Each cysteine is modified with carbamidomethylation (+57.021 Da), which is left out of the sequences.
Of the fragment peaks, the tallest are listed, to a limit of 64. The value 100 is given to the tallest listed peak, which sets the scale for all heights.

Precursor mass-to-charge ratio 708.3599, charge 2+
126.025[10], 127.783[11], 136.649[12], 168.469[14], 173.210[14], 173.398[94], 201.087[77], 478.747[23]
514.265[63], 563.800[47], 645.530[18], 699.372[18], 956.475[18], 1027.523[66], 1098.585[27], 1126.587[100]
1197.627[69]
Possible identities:
1. ATGEALRQEAVAEA - high, 90%
Matched intensity: 68%
Bond coverage: 4 of 13
Protein: ATP synthase subunit b (atpF, A0A0D8FWR0)
Residues: 94-107
Observed mass: 1414.705 Da
Cleavage: one end was not made by the enzyme
Residues whose order the peaks leave open: A1-E9, E13-A14
Peak labels:
- 956.475: b9
- 478.747: b9++
- 1027.523: b10
- 514.265: b10++
- 1126.587: b11
- 563.800: b11++
- 1197.627: b12
- 201.087: y2-H2O

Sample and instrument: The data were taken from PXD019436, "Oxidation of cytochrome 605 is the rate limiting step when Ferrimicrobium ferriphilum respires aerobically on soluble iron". Taxon: Ferrimicrobium acidiphilum DSM 19497. Sample conditions: run type: fraction series; strain: DSM 19497; material: cells; fraction: basic reverse phase fraction 02. Peptides were produced with trypsin as the protease. Recorded with HCD fragmentation (instrument: Orbitrap Fusion).